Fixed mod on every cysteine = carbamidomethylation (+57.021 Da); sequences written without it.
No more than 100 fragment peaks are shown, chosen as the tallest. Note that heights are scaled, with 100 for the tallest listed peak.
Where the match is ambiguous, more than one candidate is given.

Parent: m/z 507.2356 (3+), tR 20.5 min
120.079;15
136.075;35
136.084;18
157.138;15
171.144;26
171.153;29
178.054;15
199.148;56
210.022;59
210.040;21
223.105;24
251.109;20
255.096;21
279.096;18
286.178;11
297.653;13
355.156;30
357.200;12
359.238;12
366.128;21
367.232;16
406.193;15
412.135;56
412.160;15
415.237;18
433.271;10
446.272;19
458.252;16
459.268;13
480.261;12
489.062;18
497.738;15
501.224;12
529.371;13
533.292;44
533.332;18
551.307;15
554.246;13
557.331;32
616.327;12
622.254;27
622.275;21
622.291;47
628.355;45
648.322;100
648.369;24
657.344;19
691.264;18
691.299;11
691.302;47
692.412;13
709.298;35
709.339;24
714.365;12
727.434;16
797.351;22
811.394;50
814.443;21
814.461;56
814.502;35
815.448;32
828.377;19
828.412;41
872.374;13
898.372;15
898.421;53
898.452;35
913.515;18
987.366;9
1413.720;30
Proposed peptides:
1. HGCGPLSYDSSLAR	confident
Chemical formula: C63H98N20O22S; Theoretical neutral mass: 1518.6885 Da; Backbone bonds with an ion: 8 of 13
Explained peaks: 136.075 -> immonium Y; 255.096 -> b5(2+); 355.156 -> b7(2+); 359.238 -> y3; 366.128 -> internal SYD; 406.193 -> y7(2+); 412.135 -> b4; 446.272 -> y4; 497.738 -> y9-17(2+); 501.224 -> precursor-18(3+); 533.292 -> y5; 622.275 -> b6; 648.322 -> y6; 691.299 -> b7-18; 709.298 -> b7; 811.394 -> y7; 872.374 -> b8; 898.421 -> y8

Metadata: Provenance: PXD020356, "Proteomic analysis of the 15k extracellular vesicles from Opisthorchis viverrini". The sample is from Opisthorchis viverrini. 15k EVs trypsin-shaved for surface peptides; sonicated to release cargo; pellet solubilised in Triton X-100/SDS for membrane proteins; SDS-PAGE in-gel digestion; Zip-Tip desalting; nanoLC C18 3-40% acetonitrile gradient; TripleTOF 6600 positive-mode IDA. Sample conditions: material: extracellular vesicles pelleting at 15,000 g (microvesicles); extract: EV cargo (luminal) proteins. The digest was prepared with trypsin. Spectra were acquired on TripleTOF 6600.